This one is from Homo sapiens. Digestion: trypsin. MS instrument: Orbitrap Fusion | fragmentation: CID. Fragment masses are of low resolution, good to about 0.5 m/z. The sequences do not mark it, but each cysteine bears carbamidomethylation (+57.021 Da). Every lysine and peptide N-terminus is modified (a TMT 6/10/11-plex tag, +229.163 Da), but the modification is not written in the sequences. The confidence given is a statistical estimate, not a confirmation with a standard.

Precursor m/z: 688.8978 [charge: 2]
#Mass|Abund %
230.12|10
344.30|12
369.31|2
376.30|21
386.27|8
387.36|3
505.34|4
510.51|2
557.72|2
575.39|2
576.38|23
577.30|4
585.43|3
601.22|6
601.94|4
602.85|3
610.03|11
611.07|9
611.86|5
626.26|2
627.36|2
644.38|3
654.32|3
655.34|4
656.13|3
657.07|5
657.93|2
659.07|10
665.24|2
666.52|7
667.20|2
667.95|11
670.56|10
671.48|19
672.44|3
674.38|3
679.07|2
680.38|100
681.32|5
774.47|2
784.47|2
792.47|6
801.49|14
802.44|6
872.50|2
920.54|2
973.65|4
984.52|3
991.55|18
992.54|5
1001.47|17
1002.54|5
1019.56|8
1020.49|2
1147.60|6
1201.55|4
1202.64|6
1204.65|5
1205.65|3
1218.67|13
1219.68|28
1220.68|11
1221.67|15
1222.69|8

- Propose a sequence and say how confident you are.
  {"RAQSEAEK": "99%"}

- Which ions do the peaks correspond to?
  y(1)+	376.30
y(2)+	505.34
y(3)+	576.38
y(5)+	792.47
y(6)+	920.54
y(7)+	991.55
b(1)+	386.27
b(3)+	585.43
b(4)+	672.44
b(5)+	801.49
b(6)+	872.50
b(7)+	1001.47
y(4)-H2O++	344.30
y(5)-H2O+	774.47
b(4)-H2O+	654.32
b(4)-NH3+	655.34
b(5)-NH3+	784.47
b(7)-NH3+	984.52
a(4)+	644.38
precursor-H2O++	680.38
b(1)+ iso1	387.36
y(3)+ iso1	577.30
b(5)+ iso1	802.44
y(7)+ iso1	992.54
b(7)+ iso1	1002.54

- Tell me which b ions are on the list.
  b1, b3, b4, b5, b6 and b7.

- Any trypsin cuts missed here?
  1, C-terminal to R1.

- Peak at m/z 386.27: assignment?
  m/z 386.27 is identified as b(1)+, representing the first residue (R), charge 1+.

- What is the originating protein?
  Moesin (MSN, P26038), residues 381 to 388.